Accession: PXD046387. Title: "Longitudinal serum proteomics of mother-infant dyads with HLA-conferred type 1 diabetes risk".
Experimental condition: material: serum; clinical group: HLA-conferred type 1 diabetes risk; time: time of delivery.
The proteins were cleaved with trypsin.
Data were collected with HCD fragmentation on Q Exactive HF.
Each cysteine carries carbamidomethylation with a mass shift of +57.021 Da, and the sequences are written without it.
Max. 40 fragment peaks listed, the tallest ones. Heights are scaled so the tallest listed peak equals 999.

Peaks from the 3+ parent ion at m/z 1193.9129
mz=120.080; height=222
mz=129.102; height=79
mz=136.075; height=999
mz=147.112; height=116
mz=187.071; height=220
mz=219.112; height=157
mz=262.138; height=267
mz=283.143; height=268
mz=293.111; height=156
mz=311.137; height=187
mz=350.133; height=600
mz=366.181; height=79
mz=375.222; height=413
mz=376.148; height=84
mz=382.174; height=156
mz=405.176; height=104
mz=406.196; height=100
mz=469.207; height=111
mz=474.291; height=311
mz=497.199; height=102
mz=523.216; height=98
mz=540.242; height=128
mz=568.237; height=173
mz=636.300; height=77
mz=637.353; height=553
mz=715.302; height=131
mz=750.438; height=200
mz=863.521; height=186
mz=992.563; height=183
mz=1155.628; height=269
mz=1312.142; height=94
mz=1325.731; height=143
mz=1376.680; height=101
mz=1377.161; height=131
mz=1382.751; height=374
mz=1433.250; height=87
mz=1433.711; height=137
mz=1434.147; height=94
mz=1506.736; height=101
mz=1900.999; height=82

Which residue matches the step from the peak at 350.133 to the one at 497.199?
Here the gap is 147.066, a match for phenylalanine (F) with its residue mass of 147.068.

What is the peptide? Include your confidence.
GEYFAFLETYGTHYSSSGSLGGLYELIYVLDK
Probability: 0.99

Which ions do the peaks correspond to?
120.08,Imm-F
129.10,y1-H2O+
136.08,Imm-Y
147.11,y1+
187.07,b2+
219.11,int. FA
262.14,y2+
283.14,int. YF-CO
293.11,int. EY
311.14,int. YF
350.13,b3+
366.18,int. FAF
375.22,y3+
382.17,int. YFA
406.20,int. LYE
469.21,a4+
474.29,y4+
497.20,b4+
540.24,a5+
568.24,b5+
637.35,y5+
715.30,b6+
750.44,y6+
863.52,y7+
992.56,y8+
1155.63,y9+
1312.14,y24++
1325.73,y11+
1382.75,y12+
1506.74,y27++
1901.00,y18+

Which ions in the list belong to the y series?
y1, y2, y3, y4, y5, y6, y7, y8, y9, y11, y12, y18, y24 and y27.

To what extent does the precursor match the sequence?
The calculated value is m/z 1193.9117, and the resulting error is +1.0 ppm.

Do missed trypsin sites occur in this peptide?
The peptide contains none.